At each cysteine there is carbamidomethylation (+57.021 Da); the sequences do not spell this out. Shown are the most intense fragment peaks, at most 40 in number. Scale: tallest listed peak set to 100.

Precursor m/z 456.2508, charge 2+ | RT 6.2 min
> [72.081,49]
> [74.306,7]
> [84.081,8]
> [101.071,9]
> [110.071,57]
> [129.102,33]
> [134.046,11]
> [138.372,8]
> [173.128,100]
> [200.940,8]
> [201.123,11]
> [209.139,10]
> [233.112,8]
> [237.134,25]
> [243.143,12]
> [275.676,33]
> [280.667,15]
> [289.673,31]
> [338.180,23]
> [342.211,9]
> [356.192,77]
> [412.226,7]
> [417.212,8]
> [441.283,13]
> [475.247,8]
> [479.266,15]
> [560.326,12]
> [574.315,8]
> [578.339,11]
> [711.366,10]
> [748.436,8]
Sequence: TVHAELGGK [0.85] / something else [0.15]
Molecular formula: C39H66N12O13 | Theoretical neutral mass: 910.4872 Da | Precursor mass error: -0.2 ppm | Protein: aldehyde dehydrogenase (NAD(+)) (ASPBRDRAFT_129344, A0A1L9UFX7) | Location: 250-258 | Protein's organism: Aspergillus brasiliensis | Precursor neutral mass: 910.487 Da
Peak identities: 72.081 (V immonium), 84.081 (K-NH3 immonium), 110.071 (H immonium), 129.102 (y1-H2O), 173.128 (a2), 201.123 (b2), 209.139 (internal-VH-CO), 237.134 (internal-VH), 243.143 (y5-H2O 2+), 338.180 (b3), 356.192 (y7 2+), 574.315 (y6), 711.366 (y7)

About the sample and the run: Taxon: Aspergillus brasiliensis CBS 101740. Recorded for this sample: strain: CBS 101740; material: conidia; treatment: pulsed light; dose: 1.24 J/cm2. Digestion enzyme: trypsin. Instrument | Q Exactive HF.